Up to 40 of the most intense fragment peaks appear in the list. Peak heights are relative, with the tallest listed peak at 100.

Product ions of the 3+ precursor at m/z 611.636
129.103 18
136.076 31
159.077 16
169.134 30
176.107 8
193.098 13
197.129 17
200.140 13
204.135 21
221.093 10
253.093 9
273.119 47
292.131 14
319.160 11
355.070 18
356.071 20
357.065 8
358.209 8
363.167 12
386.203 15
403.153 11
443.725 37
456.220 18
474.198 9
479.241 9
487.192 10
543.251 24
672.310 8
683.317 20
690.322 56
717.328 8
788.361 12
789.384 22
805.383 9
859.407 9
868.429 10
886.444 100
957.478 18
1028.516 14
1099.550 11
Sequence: TGNLQGYAAAPVFSHDGK [0.99]
Calculated monoisotopic mass: 1831.8853 Da
Share of listed intensity explained: 87%
Measured neutral mass: 1831.886 Da
Stretches of unproven order: T1-G2, Q5-Y7, G17-K18
What each peak is: 204.135 is y(2) | 319.160 is y(3) | 456.220 is y(4) | 543.251 is y(5) | 690.322 is y(6) | 789.384 is y(7) | 886.444 is y(8) | 443.725 is y(8) 2+ | 957.478 is y(9) | 479.241 is y(9) 2+ | 1028.516 is y(10) | 1099.550 is y(11) | 159.077 is b(2) | 273.119 is b(3) | 386.203 is b(4) | 805.383 is b(8) | 129.103 is y(1)-H2O | 672.310 is y(6)-H2O | 868.429 is y(8)-H2O | 717.328 is b(7)-NH3 | 788.361 is b(8)-NH3 | 358.209 is a(4) | 169.134 is internal PV-CO | 193.098 is internal GY-CO | 197.129 is internal PV | 221.093 is internal GY | 253.093 is internal HD | 292.131 is internal GYA | 363.167 is internal GYAA | 487.192 is internal FSHD | 683.317 is internal PVFSHD | 136.076 is imm(Y)

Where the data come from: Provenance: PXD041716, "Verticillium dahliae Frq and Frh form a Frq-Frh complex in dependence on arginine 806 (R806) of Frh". Sample: Verticillium dahliae JR2. Protease: trypsin. These are HCD spectra acquired on Q Exactive HF.